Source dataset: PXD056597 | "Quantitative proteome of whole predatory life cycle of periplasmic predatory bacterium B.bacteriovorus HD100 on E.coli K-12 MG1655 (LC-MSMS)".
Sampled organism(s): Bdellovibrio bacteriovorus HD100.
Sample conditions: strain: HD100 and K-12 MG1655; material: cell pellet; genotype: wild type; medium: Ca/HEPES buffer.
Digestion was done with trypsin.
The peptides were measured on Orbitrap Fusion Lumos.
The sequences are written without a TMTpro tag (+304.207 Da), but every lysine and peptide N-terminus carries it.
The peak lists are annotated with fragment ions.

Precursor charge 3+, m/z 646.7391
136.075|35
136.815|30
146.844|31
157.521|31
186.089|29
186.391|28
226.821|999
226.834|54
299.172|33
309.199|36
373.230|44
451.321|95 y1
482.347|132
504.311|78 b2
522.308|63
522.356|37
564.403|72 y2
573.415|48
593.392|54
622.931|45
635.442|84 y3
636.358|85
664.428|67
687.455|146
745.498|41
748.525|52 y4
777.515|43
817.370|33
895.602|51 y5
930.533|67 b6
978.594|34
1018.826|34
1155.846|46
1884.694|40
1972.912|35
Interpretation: AQLQGQLFIALK [secure]
Modifications: only the fixed ones
Molecular formula: C78[13C]14H154N18[15N]4O22
Intensity explained: 18%
Bond coverage: 7 of 11
Observed mass: 1937.195 Da